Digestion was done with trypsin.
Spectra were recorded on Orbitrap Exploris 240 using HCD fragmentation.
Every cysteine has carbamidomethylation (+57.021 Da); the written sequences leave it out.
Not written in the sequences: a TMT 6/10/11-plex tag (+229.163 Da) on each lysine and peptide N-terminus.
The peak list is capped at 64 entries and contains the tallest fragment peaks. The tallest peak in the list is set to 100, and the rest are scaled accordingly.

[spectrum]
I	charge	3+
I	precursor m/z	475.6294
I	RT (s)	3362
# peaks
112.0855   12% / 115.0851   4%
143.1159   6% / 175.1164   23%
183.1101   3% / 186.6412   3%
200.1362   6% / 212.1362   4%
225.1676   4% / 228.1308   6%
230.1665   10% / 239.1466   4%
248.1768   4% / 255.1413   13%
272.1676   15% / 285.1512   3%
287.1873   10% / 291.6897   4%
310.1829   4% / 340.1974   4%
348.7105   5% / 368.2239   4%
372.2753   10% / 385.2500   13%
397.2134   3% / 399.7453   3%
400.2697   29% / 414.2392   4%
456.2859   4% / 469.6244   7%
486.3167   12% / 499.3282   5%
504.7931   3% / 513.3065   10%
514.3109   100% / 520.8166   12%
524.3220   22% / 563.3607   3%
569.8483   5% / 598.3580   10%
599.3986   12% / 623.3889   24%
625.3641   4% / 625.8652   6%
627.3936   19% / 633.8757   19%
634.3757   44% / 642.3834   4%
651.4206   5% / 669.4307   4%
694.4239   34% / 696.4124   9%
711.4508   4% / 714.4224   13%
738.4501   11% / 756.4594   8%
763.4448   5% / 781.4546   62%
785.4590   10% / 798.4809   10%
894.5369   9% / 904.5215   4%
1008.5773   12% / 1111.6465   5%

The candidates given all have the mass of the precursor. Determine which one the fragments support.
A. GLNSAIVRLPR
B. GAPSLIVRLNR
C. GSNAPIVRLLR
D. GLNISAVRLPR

Option D: GLNISAVRLPR. The b and y ions that match come to 11 for A, 3 for B, 3 for C and 16 for D.

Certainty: firm
Fragment ions:
R-NH3 immonium: 112.0855
y1: 175.1164
int. LN-CO: 200.1362
int. LN: 228.1308
whole tag: 230.1665
y2-NH3: 255.1413
y2: 272.1676
b1: 287.1873
y3-NH3: 368.2239
a2: 372.2753
y3: 385.2500
y7(2+): 399.7453
b2: 400.2697
int. SAVR: 414.2392
y8(2+): 456.2859
precursor-H2O(3+): 469.6244
a3: 486.3167
y9-NH3(2+): 504.7931
y9(2+): 513.3065
b3: 514.3109
b8(2+): 520.8166
y4-NH3: 524.3220
y10(2+): 569.8483
a4: 599.3986
y5-NH3: 623.3889
b4: 627.3936
y6-NH3: 694.4239
b5-H2O: 696.4124
y6: 711.4508
b5: 714.4224
y7-NH3: 781.4546
b6: 785.4590
y7: 798.4809
y8-NH3: 894.5369
y9-NH3: 1008.5773